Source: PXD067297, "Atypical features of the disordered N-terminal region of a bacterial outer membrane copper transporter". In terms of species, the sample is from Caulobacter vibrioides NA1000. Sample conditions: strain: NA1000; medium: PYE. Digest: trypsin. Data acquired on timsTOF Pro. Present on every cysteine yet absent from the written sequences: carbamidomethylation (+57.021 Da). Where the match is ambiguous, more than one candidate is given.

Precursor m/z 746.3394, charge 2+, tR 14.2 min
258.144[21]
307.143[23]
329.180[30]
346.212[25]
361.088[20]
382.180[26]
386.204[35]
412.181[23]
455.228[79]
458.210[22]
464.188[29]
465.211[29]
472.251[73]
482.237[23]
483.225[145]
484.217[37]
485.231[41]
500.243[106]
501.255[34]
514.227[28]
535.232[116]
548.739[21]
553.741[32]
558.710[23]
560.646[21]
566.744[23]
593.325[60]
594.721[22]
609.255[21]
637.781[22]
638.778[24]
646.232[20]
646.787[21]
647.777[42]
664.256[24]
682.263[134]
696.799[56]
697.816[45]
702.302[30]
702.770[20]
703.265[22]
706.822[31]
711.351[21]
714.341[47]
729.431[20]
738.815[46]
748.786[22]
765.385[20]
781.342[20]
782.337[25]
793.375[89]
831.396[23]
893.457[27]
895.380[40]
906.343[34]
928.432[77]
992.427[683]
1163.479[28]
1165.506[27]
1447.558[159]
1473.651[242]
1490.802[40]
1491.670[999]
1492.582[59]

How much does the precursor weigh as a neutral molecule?
Result 1490.664 Da; calc: (m/z − 1.00728) × 2.

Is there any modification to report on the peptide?
Yes, it bears oxidation on M10.

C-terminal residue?
Arginine [R].

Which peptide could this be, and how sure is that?
VTGAGNPNVM(+15.99)ACER (very high)

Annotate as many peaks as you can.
[(258.144, "b3"), (329.180, "b4"), (386.204, "b5"), (464.188, "y3"), (472.251, "a6"), (482.237, "b6-H2O"), (483.225, "b6-NH3"), (500.243, "b6"), (535.232, "y4"), (553.741, "y9(2+)"), (609.255, "y11-NH3(2+)"), (664.256, "y5-H2O"), (682.263, "y5"), (696.799, "y13(2+)"), (711.351, "b8"), (714.341, "p-CH4SO(2+)"), (781.342, "y6"), (793.375, "b9-NH3"), (895.380, "y7"), (928.432, "y8-CH4SO"), (992.427, "y8"), (1163.479, "y10"), (1491.670, "p")]